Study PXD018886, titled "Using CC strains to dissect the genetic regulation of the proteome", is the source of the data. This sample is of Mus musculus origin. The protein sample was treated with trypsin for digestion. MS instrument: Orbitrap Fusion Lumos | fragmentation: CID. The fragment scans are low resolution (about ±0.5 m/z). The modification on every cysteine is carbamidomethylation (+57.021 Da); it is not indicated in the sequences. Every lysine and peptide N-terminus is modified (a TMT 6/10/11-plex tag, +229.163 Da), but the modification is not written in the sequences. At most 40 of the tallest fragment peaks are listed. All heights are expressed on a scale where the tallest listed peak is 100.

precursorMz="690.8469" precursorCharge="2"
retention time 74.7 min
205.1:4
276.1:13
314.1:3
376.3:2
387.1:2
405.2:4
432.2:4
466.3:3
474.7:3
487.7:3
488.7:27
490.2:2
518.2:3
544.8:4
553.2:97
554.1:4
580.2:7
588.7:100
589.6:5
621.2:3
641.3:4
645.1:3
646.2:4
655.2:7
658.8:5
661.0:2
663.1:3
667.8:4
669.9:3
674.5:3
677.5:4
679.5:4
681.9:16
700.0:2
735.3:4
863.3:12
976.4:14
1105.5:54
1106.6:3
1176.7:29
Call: LM[+15.9949]MNQLEAW (prob. 0.65) / LMM[+15.9949]NQLEAW (prob. 0.35)
Taxon: Mus musculus; Precursor neutral mass: 1379.679 Da
Assigned peaks under the best match:
205.1:4 = y1
276.1:13 = y2
314.1:3 = ?
376.3:2 = ?
387.1:2 = y3-H2O
405.2:4 = y3
432.2:4 = ?
466.3:3 = ?
474.7:3 = ?
487.7:3 = ?
488.7:27 = ?
490.2:2 = b2
518.2:3 = y4
544.8:4 = ?
553.2:97 = ?
554.1:4 = ?
580.2:7 = ?
588.7:100 = ?
589.6:5 = ?
621.2:3 = b3
641.3:4 = ?
645.1:3 = ?
646.2:4 = y5
655.2:7 = ?
658.8:5 = ?
661.0:2 = ?
663.1:3 = ?
667.8:4 = ?
669.9:3 = ?
674.5:3 = ?
677.5:4 = ?
679.5:4 = ?
681.9:16 = precursor-H2O++
700.0:2 = ?
735.3:4 = b4
863.3:12 = b5
976.4:14 = b6
1105.5:54 = b7
1106.6:3 = b7 M+1
1176.7:29 = b8